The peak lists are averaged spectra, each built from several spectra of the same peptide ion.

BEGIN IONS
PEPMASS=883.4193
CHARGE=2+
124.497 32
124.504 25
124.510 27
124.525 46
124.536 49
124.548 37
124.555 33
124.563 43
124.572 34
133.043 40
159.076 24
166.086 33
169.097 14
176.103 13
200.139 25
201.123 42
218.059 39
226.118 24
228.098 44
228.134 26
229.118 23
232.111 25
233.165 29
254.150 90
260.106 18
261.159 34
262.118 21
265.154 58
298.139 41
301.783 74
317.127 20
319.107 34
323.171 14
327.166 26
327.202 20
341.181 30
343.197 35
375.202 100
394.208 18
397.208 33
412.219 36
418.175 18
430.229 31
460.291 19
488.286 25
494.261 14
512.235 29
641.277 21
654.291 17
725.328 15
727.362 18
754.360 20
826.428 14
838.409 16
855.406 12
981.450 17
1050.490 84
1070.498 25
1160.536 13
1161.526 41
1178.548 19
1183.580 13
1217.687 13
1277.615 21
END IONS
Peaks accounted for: y(1) = 166.086; y(2) = 265.154; b(2) = 159.076; b(4) = 343.197; b(5) = 430.229; b(8) = 727.362; b(9) = 826.428; b(11) = 1070.498; b(12) = 1183.580; b(3)-18 = 254.150; b(5)-18 = 412.219; imm C(cam) = 133.043
Suggested sequence: ASLASPAEVDELTGC[Carbamidomethyl]VF
Probability correct: 0.99
Bonds covered: 9 of 16
Taxon: Escherichia coli

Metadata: This one is from Escherichia coli. The technique used to fragment the peptides was HCD.